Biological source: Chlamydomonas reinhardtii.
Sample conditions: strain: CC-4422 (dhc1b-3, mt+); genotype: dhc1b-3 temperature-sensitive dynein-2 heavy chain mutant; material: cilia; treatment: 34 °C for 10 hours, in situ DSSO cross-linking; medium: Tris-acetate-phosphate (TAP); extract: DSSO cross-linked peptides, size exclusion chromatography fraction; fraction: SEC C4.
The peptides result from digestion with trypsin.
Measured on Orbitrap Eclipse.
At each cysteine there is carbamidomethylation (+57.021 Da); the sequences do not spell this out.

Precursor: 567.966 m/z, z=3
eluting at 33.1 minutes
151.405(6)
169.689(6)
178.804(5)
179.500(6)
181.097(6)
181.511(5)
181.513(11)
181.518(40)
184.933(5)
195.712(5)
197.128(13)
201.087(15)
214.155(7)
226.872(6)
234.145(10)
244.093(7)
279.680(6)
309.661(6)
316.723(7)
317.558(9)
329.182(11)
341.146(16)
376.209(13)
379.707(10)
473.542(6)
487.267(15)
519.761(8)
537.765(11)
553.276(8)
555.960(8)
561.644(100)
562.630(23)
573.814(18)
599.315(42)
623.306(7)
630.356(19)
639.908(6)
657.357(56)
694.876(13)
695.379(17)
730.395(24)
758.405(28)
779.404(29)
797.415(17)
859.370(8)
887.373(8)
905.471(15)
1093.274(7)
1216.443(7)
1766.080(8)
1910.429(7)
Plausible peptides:
1) RVIDDPTFTPDQVAK	strong
Mods: none
Calculated mass: 1700.8733 Da
Explained intensity: 30%
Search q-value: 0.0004
Protein match: AAA+ ATPase domain-containing protein (CHLRE_06g265950v5, A0A2K3DN16)
Location: 3495-3509
Organism: Chlamydomonas reinhardtii
Observed mass: 1700.876 Da
Stretches of unproven order: R1-D5, P6-T7, P10-K15
Peak annotations:
y6²⁺ 329.182
int PDQ 341.146
y7²⁺ 379.707
b5 599.315
y6 657.357
y7 758.405
b7-H2O 779.404
b7 797.415
y8 905.471